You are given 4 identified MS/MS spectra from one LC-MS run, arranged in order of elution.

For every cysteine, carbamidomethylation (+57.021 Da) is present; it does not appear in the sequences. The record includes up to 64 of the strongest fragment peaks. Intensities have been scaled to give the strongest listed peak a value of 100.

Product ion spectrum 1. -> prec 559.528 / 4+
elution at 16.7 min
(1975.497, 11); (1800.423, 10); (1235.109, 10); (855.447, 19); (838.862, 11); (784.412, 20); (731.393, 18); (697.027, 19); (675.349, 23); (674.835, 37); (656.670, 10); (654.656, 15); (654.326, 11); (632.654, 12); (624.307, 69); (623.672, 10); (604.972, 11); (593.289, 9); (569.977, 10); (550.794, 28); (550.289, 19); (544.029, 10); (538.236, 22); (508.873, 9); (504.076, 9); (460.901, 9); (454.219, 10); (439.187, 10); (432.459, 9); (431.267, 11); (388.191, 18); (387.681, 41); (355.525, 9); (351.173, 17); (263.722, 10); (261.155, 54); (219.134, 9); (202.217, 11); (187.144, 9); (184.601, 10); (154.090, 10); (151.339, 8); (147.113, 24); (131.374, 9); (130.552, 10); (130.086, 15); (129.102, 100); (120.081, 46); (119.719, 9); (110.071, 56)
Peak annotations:
147.113,y1
261.155,y2
431.267,y4
855.447,y8
624.307,y12++
674.835,y13++
604.972,y17+++
538.236,b4
387.681,b6++
460.901,b12+++
129.102,y1-H2O
130.086,y1-NH3
110.071,imm H
120.081,imm F
What it could be: {"FKM(+15.99)DVHITPGTHASEHAVNK": 0.90}

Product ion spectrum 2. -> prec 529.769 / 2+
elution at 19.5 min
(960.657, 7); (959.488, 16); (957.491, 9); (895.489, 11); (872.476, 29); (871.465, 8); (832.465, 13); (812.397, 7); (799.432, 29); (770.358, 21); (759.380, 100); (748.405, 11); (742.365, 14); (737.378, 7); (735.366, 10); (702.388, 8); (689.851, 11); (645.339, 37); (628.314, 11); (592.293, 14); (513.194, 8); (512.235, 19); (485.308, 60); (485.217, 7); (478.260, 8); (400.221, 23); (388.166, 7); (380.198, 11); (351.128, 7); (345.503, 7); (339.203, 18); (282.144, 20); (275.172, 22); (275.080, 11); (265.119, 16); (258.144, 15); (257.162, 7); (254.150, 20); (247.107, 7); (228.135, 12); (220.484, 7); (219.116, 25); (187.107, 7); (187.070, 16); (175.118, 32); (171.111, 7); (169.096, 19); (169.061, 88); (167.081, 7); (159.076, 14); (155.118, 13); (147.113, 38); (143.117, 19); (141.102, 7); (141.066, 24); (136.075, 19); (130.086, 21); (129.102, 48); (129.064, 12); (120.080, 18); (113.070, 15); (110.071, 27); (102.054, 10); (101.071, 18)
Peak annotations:
147.113,y1
275.172,y2
485.308,y4
645.339,y5
759.380,y6
380.198,y6++
187.070,b2
129.102,y1-H2O
130.086,y1-NH3
257.162,y2-H2O
258.144,y2-NH3
628.314,y5-NH3
169.061,b2-H2O
282.144,b3-H2O
102.054,a1
159.076,a2
143.117,internal GI-CO
171.111,internal GI
228.135,internal IN
275.080,internal NC
339.203,internal PIQ
388.166,internal INC
485.217,internal INCP
101.071,imm Q
What it could be: {"(+42.01)-SGINCPIQK": 0.99}

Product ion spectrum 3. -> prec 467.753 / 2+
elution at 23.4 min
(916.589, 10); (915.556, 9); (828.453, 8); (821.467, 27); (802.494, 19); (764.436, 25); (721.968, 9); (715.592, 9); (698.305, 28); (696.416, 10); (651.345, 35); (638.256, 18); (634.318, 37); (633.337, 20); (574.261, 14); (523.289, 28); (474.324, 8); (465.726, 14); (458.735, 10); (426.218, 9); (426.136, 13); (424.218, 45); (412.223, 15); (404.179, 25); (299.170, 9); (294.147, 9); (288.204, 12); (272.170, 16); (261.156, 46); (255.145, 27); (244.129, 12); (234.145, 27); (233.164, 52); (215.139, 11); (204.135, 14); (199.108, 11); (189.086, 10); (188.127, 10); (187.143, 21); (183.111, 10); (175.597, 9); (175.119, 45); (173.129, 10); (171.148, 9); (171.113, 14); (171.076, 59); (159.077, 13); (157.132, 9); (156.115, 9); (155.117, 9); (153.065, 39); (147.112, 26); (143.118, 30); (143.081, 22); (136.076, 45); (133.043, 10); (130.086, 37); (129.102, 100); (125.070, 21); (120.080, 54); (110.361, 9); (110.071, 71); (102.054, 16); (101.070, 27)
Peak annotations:
147.112,y1
261.156,y2
424.218,y3
523.289,y4
651.345,y5
764.436,y6
821.467,y7
171.076,b2
412.223,b4
129.102,y1-H2O
130.086,y1-NH3
244.129,y2-NH3
634.318,y5-NH3
153.065,b2-H2O
143.081,a2
299.170,internal GLQ
101.070,imm Q
136.076,imm Y
What it could be: {"(+42.01)-AGLQVYNK": 0.99}

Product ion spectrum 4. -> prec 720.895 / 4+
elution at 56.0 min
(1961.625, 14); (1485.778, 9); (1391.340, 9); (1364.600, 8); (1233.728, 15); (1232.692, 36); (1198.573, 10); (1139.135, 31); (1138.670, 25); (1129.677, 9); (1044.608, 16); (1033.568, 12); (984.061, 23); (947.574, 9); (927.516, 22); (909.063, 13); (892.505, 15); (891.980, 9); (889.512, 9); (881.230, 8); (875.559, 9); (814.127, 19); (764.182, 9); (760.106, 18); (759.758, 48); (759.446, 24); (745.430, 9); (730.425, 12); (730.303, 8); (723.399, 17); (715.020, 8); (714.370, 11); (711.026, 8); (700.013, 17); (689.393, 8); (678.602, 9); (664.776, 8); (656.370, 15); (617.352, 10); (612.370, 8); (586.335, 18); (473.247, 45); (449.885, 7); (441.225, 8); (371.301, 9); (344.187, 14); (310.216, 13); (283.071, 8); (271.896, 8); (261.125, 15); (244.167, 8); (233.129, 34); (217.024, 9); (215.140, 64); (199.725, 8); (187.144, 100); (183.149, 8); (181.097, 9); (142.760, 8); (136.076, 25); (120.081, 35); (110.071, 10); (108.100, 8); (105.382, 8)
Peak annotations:
473.247,y5
586.335,y6
723.399,y7
1232.692,y11
730.425,y13++
891.980,y16++
927.516,y17++
984.061,y18++
656.370,y18+++
1033.568,y19++
689.393,y19+++
759.446,y21+++
215.140,b2
344.187,b3
1139.135,b20-NH3++
187.144,a2
310.216,internal PLV
110.071,imm H
136.076,imm Y
What it could be: {"TLEPYPLVIAGEHNIPWLLHLPGSGR with an M+1 precursor": 0.90}

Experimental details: Biological source: Homo sapiens. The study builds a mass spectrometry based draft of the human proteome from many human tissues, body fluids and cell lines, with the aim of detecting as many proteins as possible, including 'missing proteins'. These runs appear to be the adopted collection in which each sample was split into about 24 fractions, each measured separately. The proteins were cleaved with trypsin. Peptide fragmentation: HCD.